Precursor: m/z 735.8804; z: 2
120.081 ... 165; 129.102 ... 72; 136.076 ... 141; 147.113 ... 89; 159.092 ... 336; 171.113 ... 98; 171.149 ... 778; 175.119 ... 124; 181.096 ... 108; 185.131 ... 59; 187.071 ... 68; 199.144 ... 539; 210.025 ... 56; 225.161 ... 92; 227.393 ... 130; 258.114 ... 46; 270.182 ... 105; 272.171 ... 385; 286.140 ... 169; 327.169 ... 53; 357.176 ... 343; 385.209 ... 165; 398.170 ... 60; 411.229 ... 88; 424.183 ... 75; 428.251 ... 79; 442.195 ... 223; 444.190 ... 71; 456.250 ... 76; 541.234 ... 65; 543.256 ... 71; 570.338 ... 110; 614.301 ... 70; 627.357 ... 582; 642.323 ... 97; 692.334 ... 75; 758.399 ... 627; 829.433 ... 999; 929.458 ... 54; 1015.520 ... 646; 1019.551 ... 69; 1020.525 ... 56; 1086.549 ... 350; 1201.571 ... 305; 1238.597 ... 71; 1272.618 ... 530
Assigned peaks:
175.119	y1
272.171	y2
570.338	y5
627.357	y6
758.399	y7
829.433	y8
1015.520	y9
1086.549	y10
1201.571	y11
1272.618	y12
199.144	b2
270.182	b3
385.209	b4
456.250	b5
642.323	b6
171.149	a2
428.251	a5
171.113	internal VA
187.071	internal AD
286.140	internal VAD
357.176	internal VADA
444.190	internal ADAW
159.092	Imm-W
Best match: VVADAWAMGGQIPR [near certain, 99%]
Elemental formula: C65H103N19O18S; Mass error: +0.9 ppm; Protein match: Putative lipoprotein YfiB (yfiB, P07021); Residues: 111-124; Species: Escherichia coli; Neutral mass: 1469.746 Da; Order not shown by the fragments: G10-I12

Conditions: Organisms in this study: Escherichia coli and Saccharomyces cerevisiae. Experimental condition: material: recombinant Trx-Pol32 RBM (aa 248-264) fusion protein expressed in E. coli; treatment: in vitro kinase reaction with TAP-tagged Cdc5. The enzyme used for digestion was trypsin. Instrument used: Orbitrap Exploris 480. Fragmentation used: HCD.